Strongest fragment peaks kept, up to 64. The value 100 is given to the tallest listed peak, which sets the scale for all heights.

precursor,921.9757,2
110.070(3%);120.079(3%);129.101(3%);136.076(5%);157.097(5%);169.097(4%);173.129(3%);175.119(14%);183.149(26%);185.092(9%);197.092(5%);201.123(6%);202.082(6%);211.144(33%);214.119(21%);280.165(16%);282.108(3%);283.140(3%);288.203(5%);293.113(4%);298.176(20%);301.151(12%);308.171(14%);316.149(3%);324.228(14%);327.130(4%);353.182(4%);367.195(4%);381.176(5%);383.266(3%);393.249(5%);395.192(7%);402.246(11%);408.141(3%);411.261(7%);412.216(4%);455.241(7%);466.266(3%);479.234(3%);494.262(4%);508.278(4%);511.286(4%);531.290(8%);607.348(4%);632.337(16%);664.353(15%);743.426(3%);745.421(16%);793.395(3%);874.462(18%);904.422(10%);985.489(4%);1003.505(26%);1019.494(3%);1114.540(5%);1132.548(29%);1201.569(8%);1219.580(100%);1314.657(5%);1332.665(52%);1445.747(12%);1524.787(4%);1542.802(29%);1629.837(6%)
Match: VNSPLLSEEELTENLR (confident, 99%)
Chemical formula: C78H131N21O30
Calculated mass: 1841.9371 Da
Error: -0.1 ppm
Intensity explained: 82%
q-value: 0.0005
Residues whose order the peaks leave open: V1-N2
Annotation: 157.097 is int(SP-CO), 173.129 is int(LS-CO), 175.119 is y1, 183.149 is int(PL-CO), 185.092 is int(SP), 197.092 is b2-NH3, 201.123 is int(LS), 202.082 is int(NS), 211.144 is int(PL), 214.119 is b2, 280.165 is int(SPL-H2O), 283.140 is b3-H2O, 288.203 is y2, 298.176 is int(SPL), 301.151 is b3, 324.228 is int(PLL), 381.176 is b4-NH3, 402.246 is y3, 411.261 is int(SPLL), 412.216 is int(NSPL), 494.262 is b5-NH3, 511.286 is b5, 531.290 is y4, 607.348 is b6-NH3, 632.337 is y5, 745.421 is y6, 874.462 is y7, 985.489 is y8-H2O, 1003.505 is y8, 1114.540 is y9-H2O, 1132.548 is y9, 1201.569 is y10-H2O, 1219.580 is y10, 1314.657 is y11-H2O, 1332.665 is y11, 1445.747 is y12, 1524.787 is y13-H2O, 1542.802 is y13, 1629.837 is y14

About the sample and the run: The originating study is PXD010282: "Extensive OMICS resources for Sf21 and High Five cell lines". Species in the dataset: Spodoptera frugiperda and Trichoplusia ni. Conditions of this sample: strain: Sf21; material: cells; extract: tryptic peptides, high pH reversed-phase prefractionated; method: MaxQuant Andromeda peak list, HCD FTMS. For digestion, trypsin was used. Charge deconvolution was applied to those fragments whose charge was readable.